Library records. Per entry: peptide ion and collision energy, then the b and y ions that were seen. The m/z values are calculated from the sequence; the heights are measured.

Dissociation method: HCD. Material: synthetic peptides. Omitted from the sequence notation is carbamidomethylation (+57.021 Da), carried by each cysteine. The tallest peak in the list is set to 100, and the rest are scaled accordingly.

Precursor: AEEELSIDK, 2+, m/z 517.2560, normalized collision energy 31
(147.113,54) <y_1+>
(201.087,100) <b_2+>
(262.140,44) <y_2+>
(330.130,31) <b_3+>
(375.224,17) <y_3+>
(417.216,2) <y_7++>
(462.256,44) <y_4+>
(575.340,26) <y_5+>
(704.383,38) <y_6+>
(833.425,74) <y_7+>
(962.468,9) <y_8+>

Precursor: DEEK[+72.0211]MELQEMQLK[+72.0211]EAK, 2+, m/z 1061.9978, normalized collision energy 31
(147.113,21) <y_1+>
(218.150,31) <y_2+>
(245.077,37) <b_2+>
(347.193,58) <y_3+>
(374.119,39) <b_3+>
(547.309,68) <y_4+>
(574.235,100) <b_4+>
(660.393,34) <y_5+>
(705.276,31) <b_5+>
(709.863,2) <y_11++>
(775.384,3) <y_12++>
(788.451,20) <y_6+>
(834.319,32) <b_6+>
(875.442,4) <y_13++>
(919.492,40) <y_7+>
(947.403,19) <b_7+>
(1048.534,50) <y_8+>
(1075.461,2) <b_8+>
(1176.593,78) <y_9+>
(1204.504,6) <b_9+>
(1289.677,51) <y_10+>
(1335.544,5) <b_10+>
(1418.720,56) <y_11+>
(1549.760,41) <y_12+>
(1576.687,2) <b_12+>
(1749.876,2) <y_13+>

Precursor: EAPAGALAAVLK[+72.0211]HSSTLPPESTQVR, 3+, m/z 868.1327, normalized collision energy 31
(175.119,48) <y_1+>
(201.087,13) <b_2+>
(252.150,1) <y_4++>
(274.187,1) <y_2+>
(298.140,7) <b_3+>
(360.188,3) <y_6++>
(402.246,1) <y_3+>
(408.714,14) <y_7++>
(426.198,7) <b_5+>
(457.241,54) <y_8++>
(497.235,11) <b_6+>
(590.326,12) <y_5+>
(610.320,4) <b_7+>
(651.338,2) <y_12++>
(681.357,10) <b_8+>
(719.868,6) <y_13++>
(752.394,1) <b_9+>
(816.421,22) <y_7+>
(819.926,3) <y_14++>
(876.468,6) <y_15++>
(913.474,100) <y_8+>
(926.002,2) <y_16++>
(961.521,9) <y_17++>
(964.546,3) <b_11+>
(997.039,9) <y_18++>
(1026.558,8) <y_9+>
(1050.552,2) <b_21++>
(1053.581,10) <y_19++>
(1117.611,8) <y_21++>
(1127.605,3) <y_10+>
(1153.129,7) <y_22++>
(1164.662,2) <b_12+>
(1201.656,15) <y_23++>
(1214.638,7) <y_11+>
(1214.640,7) <b_24++>
(1301.670,10) <y_12+>
(1301.721,1) <b_13+>
(1438.729,7) <y_13+>
(1638.845,3) <y_14+>
(1751.929,1) <y_15+>
(1850.997,1) <y_16+>

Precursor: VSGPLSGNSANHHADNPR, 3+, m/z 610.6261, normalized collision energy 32
(175.119,5) <y_1+>
(187.108,15) <b_2+>
(244.129,1) <b_3+>
(272.172,9) <y_2+>
(355.172,4) <y_6++>
(386.215,20) <y_3+>
(423.702,4) <y_7++>
(454.266,1) <b_5+>
(480.723,1) <y_8++>
(501.242,6) <y_4+>
(516.242,7) <y_9++>
(559.758,2) <y_10++>
(572.279,17) <y_5+>
(616.779,16) <y_11++>
(645.290,40) <y_12++>
(688.806,100) <y_13++>
(709.338,12) <y_6+>
(745.348,26) <y_14++>
(793.875,11) <y_15++>
(822.385,29) <y_16++>
(846.397,12) <y_7+>
(865.901,25) <y_17++>
(960.439,4) <y_8+>
(984.474,1) <b_11+>
(1031.477,1) <y_9+>
(1118.509,1) <y_10+>
(1289.573,1) <y_12+>
(1489.689,1) <y_14+>

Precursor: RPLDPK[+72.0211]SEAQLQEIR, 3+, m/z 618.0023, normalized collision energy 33
(175.119,38) <y_1+>
(254.161,3) <b_2+>
(288.203,36) <y_2+>
(367.245,8) <b_3+>
(390.224,7) <b_6++>
(417.246,20) <y_3+>
(433.740,12) <b_7++>
(482.272,100) <b_4+>
(498.261,11) <b_8++>
(533.780,13) <b_9++>
(545.304,50) <y_4+>
(579.325,7) <b_5+>
(597.809,5) <b_10++>
(654.351,3) <b_11++>
(658.388,68) <y_5+>
(685.867,4) <y_11++>
(779.441,41) <b_6+>
(786.447,52) <y_6+>
(848.449,10) <y_14++>
(857.484,54) <y_7+>
(866.473,14) <b_7+>
(986.527,21) <y_8+>
(995.516,25) <b_8+>
(1066.553,15) <b_9+>
(1073.559,55) <y_9+>
(1194.611,13) <b_10+>
(1273.675,1) <y_10+>
(1307.695,1) <b_11+>

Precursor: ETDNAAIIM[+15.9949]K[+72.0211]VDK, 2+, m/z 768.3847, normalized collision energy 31
(147.113,41) <y_1+>
(262.140,35) <y_2+>
(361.208,25) <y_3+>
(460.167,4) <b_4+>
(531.205,22) <b_5+>
(561.324,34) <y_4+>
(588.284,3) <b_10++>
(602.242,12) <b_6+>
(695.332,10) <b_12++>
(708.360,67) <y_5+>
(715.326,17) <b_7+>
(821.444,100) <y_6+>
(828.410,7) <b_8+>
(934.528,77) <y_7+>
(1005.565,93) <y_8+>
(1076.602,26) <y_9+>
(1175.561,8) <b_10+>
(1274.630,3) <b_11+>
(1305.672,6) <y_11+>
(1389.657,3) <b_12+>

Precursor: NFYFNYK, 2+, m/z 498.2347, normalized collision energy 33
(147.113,100) <y_1+>
(262.119,23) <b_2+>
(310.176,44) <y_2+>
(424.219,18) <y_3+>
(425.182,21) <b_3+>
(571.287,38) <y_4+>
(734.351,24) <y_5+>
(881.419,8) <y_6+>

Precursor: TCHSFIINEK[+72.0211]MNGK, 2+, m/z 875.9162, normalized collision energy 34
(147.113,100) <y_1+>
(204.134,41) <y_2+>
(262.086,9) <b_2+>
(318.177,70) <y_3+>
(449.218,76) <y_4+>
(649.334,35) <y_5+>
(745.377,40) <y_12++>
(778.376,23) <y_6+>
(892.419,62) <y_7+>
(1005.503,77) <y_8+>
(1118.587,35) <y_9+>
(1265.656,54) <y_10+>
(1352.688,84) <y_11+>
(1489.747,18) <y_12+>
(1547.698,95) <b_12+>

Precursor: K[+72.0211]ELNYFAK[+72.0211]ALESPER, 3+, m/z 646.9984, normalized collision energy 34
(175.119,100) <y_1+>
(330.166,26) <b_2+>
(401.209,24) <y_7++>
(401.214,24) <y_3+>
(488.246,63) <y_4+>
(557.293,10) <b_4+>
(617.289,65) <y_5+>
(720.356,35) <b_5+>
(730.373,64) <y_6+>
(748.873,8) <y_12++>
(801.410,81) <y_7+>
(867.425,35) <b_6+>
(938.462,20) <b_7+>
(1001.526,19) <y_8+>
(1072.563,9) <y_9+>

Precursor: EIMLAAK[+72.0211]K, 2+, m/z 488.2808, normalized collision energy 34
(147.113,15) <y_1+>
(243.134,32) <b_2+>
(347.229,52) <y_2+>
(374.174,6) <b_3+>
(418.266,46) <y_3+>
(489.303,100) <y_4+>
(602.387,54) <y_5+>
(733.428,49) <y_6+>
(846.512,2) <y_7+>

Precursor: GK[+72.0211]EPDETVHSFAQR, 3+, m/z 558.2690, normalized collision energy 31
(175.119,69) <y_1+>
(258.145,100) <b_2+>
(303.178,7) <y_2+>
(304.661,2) <y_5++>
(364.659,1) <b_6++>
(373.191,16) <y_6++>
(374.215,7) <y_3+>
(387.187,18) <b_3+>
(473.249,9) <y_8++>
(521.283,10) <y_4+>
(537.770,13) <y_9++>
(595.283,13) <y_10++>
(608.315,38) <y_5+>
(643.810,62) <y_11++>
(708.331,4) <y_12++>
(745.374,58) <y_6+>
(808.389,1) <y_13++>
(829.357,1) <b_7+>
(844.442,23) <y_7+>
(928.426,1) <b_8+>
(945.490,4) <y_8+>
(1074.533,2) <y_9+>
(1152.517,1) <b_10+>
(1189.560,1) <y_10+>
(1286.612,1) <y_11+>

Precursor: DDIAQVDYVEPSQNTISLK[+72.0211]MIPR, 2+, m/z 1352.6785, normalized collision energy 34
(175.119,55) <y_1+>
(272.172,100) <y_2+>
(344.145,95) <b_3+>
(415.182,81) <b_4+>
(516.296,29) <y_4+>
(543.241,43) <b_5+>
(642.309,25) <b_6+>
(716.412,30) <y_5+>
(757.336,24) <b_7+>
(916.528,48) <y_7+>
(1556.846,78) <y_13+>
(1685.889,30) <y_14+>

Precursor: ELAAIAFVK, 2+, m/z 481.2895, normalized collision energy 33
(147.113,92) <y_1+>
(243.134,34) <b_2+>
(246.181,46) <y_2+>
(289.189,4) <y_5++>
(314.171,6) <b_3+>
(385.208,3) <b_4+>
(393.250,43) <y_3+>
(464.287,100) <y_4+>
(577.371,81) <y_5+>
(648.408,66) <y_6+>
(716.398,3) <b_7+>
(719.445,82) <y_7+>
(832.529,4) <y_8+>

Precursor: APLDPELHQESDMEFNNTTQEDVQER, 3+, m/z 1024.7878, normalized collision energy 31
(169.097,13) <b_2+>
(175.119,42) <y_1+>
(304.162,6) <y_2+>
(397.208,100) <b_4+>
(432.220,30) <y_3+>
(531.289,31) <y_4+>
(646.315,9) <y_5+>
(666.807,70) <b_12++>
(667.303,23) <y_11++>
(732.327,12) <b_13++>
(775.358,47) <y_6+>
(796.849,8) <b_14++>
(805.358,14) <y_13++>
(870.878,25) <y_14++>
(873.446,3) <b_8+>
(903.417,24) <y_7+>
(984.426,21) <b_17++>
(1004.464,87) <y_8+>
(1034.949,8) <b_18++>
(1105.512,96) <y_9+>
(1130.548,32) <b_10+>
(1219.555,19) <y_10+>
(1338.578,25) <y_22++>
(1396.091,8) <y_23++>
(1480.666,20) <y_12+>
(1592.690,11) <b_14+>
(1739.758,11) <b_15+>